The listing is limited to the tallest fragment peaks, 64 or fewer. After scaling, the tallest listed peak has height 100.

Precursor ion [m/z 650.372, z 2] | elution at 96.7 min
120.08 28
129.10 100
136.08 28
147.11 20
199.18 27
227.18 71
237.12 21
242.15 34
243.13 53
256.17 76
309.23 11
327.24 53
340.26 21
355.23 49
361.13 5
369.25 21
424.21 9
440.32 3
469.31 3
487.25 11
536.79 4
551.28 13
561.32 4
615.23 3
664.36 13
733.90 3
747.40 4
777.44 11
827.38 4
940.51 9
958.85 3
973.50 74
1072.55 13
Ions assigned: 147.11 [y1 +K], 561.32 [y5], 747.40 [y6 +W], 973.50 [y8 +PE], 487.25 [y8^2+], 1072.55 [y9 +V], 536.79 [y9^2+], 327.24 [b3 +VKV], 129.10 [y1-18], 309.23 [b3-18]
Candidate peptides:
1. VKVPEWSDLVK [confident, 99%]
Monoisotopic mass: 1298.7234 Da | Bonds covered: 5 of 10 | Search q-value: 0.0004 | Order not fixed by the main ion series: V1-K2, P4-E5, S7-V10

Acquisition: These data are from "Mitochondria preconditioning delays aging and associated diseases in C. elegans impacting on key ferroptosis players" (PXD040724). The analysed material came from Caenorhabditis elegans. Sample details: material: whole worms; extract: tryptic digest of worm lysate. Proteolysis was carried out with trypsin. Acquired on Q Exactive.